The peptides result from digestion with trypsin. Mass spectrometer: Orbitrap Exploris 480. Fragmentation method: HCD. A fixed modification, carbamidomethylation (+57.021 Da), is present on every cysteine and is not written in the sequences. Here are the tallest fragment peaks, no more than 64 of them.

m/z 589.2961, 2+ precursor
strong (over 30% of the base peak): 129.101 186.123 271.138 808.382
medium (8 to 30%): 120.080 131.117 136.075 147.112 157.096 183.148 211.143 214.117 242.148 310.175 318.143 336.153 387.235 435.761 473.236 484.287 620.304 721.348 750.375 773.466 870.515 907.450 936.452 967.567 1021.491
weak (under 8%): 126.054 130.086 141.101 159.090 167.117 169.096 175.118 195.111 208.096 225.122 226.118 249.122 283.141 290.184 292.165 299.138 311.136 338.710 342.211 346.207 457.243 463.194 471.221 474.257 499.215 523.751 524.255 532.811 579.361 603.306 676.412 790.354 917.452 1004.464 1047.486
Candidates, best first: {"GVNVSTFYYK": "very high, 99%"}
Modifications: none; Share of listed intensity explained: 62%; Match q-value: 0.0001; Precursor neutral mass: 1176.578 Da
Fragment matches: {"120.080": "imm(F)", "129.101": "a2", "130.086": "y1-NH3", "136.075": "imm(Y)", "147.112": "y1", "157.096": "b2", "186.123": "int(VN-CO)", "214.117": "int(VN)", "249.122": "int(TF)", "271.138": "b3", "283.141": "int(FY-CO)", "292.165": "y2-H2O", "310.175": "y2", "311.136": "int(FY)", "318.143": "int(STF-H2O)", "336.153": "int(STF)", "473.236": "y3", "499.215": "int(STFY)", "620.304": "y4", "721.348": "y5", "808.382": "y6", "907.450": "y7", "1004.464": "y8-NH3", "1021.491": "y8"}